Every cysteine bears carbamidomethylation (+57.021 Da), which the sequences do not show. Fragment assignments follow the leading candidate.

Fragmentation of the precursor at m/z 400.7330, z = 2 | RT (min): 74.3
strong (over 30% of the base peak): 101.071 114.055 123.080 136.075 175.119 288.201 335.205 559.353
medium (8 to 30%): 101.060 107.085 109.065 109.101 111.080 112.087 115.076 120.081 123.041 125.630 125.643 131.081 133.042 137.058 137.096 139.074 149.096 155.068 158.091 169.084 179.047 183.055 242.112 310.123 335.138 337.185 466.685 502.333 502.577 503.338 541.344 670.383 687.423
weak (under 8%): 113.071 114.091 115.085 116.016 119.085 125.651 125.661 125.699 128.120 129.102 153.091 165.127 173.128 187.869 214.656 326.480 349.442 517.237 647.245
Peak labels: Imm-Q (101.071), Imm-R-NH3 (112.087), b1+ (114.055), y1-NH3+ (158.091), y1+ (175.119), b2+ (242.112), y2+ (288.201), y6-H2O++ (335.205), y4+ (502.333), y5-H2O+ (541.344), y5+ (559.353), y6-NH3+ (670.383), y6+ (687.423)
Best candidate: [+42.0106]-AQGTLIR - 99%
Formula: C34H61N11O11; Mass error: -4.7 ppm; Intensity explained: 44%; Cleavages seen: 5 of 6; Taxon: Homo sapiens; Order taken from the database: T4-L5

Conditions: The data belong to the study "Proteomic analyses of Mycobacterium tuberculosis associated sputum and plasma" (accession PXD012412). Organisms in this study: Mycobacterium tuberculosis and Homo sapiens. Proteolysis was carried out with trypsin. The mass spectrometer used was Q Exactive, with HCD as the fragmentation method.